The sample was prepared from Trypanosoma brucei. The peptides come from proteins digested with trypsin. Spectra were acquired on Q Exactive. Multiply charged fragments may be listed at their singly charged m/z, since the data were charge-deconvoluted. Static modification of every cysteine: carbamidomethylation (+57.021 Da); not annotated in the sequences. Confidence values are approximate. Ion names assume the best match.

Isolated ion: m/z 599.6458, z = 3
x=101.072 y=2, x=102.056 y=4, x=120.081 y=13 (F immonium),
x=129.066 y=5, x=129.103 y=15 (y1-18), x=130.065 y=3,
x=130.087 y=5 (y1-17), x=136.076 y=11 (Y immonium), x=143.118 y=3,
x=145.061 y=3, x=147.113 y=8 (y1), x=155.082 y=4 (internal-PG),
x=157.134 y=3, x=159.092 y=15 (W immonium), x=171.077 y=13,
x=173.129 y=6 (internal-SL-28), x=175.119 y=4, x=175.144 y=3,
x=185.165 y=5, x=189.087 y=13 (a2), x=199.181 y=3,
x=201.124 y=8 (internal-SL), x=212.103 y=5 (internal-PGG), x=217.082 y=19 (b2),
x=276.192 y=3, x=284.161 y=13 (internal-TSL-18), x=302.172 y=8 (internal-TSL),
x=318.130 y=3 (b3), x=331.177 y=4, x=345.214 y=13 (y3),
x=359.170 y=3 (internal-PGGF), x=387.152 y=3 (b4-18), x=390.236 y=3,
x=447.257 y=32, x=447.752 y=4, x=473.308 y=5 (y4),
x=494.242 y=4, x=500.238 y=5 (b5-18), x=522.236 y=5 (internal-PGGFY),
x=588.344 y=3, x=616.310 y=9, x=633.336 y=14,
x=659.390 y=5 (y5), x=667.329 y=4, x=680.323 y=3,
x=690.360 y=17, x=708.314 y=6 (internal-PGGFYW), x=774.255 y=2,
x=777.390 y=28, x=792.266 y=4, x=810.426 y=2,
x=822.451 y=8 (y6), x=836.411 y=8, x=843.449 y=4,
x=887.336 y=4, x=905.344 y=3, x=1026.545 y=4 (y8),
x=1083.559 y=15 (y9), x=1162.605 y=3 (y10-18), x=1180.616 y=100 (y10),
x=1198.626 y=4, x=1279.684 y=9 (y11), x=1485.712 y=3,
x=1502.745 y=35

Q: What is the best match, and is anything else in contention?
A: TDTSLVPGGFYWKPTK, 0.99